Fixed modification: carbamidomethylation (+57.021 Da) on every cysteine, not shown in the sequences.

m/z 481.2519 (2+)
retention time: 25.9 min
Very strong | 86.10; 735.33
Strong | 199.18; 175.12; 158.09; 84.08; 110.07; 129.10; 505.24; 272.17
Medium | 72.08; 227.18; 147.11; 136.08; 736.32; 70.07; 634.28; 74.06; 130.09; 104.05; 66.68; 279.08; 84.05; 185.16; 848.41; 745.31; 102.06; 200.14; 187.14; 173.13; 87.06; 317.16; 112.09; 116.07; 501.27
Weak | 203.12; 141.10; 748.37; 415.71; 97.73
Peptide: LLTESNER
Confidence: 85%
Could also be: ILTESNER (confidence 10%)
The sequence fits with Ile and with Leu.
Elemental formula: C39H68N12O16
Calculated monoisotopic mass: 960.4876 Da
Explained intensity: 59%
Cleavages seen: 5 of 7
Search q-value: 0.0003
Residues the ladder does not order: S5-E7
Assigned peaks (first sequence):
m/z 74.06: imm. T
m/z 84.05: imm. E-H2O
m/z 86.10: imm. L/I
m/z 87.06: imm. N
m/z 102.06: imm. E
m/z 112.09: imm. R-NH3
m/z 158.09: y1-NH3
m/z 175.12: y1
m/z 199.18: a2
m/z 227.18: b2
m/z 415.71: y7-H2O++
m/z 505.24: y4
m/z 634.28: y5
m/z 735.33: y6
m/z 848.41: y7

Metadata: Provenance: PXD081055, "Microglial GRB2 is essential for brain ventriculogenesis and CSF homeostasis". Organism: Mus musculus. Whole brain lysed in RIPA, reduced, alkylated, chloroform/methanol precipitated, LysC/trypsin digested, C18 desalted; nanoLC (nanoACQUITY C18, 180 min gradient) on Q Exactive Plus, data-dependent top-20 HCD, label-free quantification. The sample: material: whole brain; genotype: wild type (Grb2 fl/fl control). Digested with trypsin. Run on Q Exactive Plus, fragmented with HCD.